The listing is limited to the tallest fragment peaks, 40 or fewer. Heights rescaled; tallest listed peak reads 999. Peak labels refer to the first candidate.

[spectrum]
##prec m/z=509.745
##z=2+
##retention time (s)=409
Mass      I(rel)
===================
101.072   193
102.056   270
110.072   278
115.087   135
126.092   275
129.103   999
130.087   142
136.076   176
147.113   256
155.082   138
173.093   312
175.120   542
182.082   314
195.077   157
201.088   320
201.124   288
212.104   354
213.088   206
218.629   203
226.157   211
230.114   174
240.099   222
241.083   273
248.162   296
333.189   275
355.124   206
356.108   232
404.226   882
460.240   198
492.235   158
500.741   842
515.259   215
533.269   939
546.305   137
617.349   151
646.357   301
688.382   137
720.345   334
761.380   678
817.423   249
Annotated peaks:
175.120	y1
333.189	y3
404.226	y4
533.269	y5
646.357	y6
761.380	y7
515.259	y5-H2O
240.099	b2-H2O
241.083	b2-NH3
355.124	b3-H2O
356.108	b3-NH3
101.072	a1
230.114	a2
500.741	precursor-H2O 2+
173.093	int(EA-CO)
201.088	int(EA)
102.056	imm E
Peptide candidates:
#1 QEDLEASAR 0.99
Calculated mass: 1017.4727 Da | Explained intensity: 54% | Precursor neutral mass: 1017.475 Da | Order not fixed by the main ion series: Q1-E2, S7-A8

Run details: Taxon: Zea mays. Experimental condition: strain: Qingnong-11; material: young leaves; time: four-leaf stage; setting: greenhouse, 25 °C; extract: anti-malonyllysine antibody enrichment of tryptic peptides. Digestion was done with trypsin. MS2 spectra: HCD, acquired on Q Exactive Plus.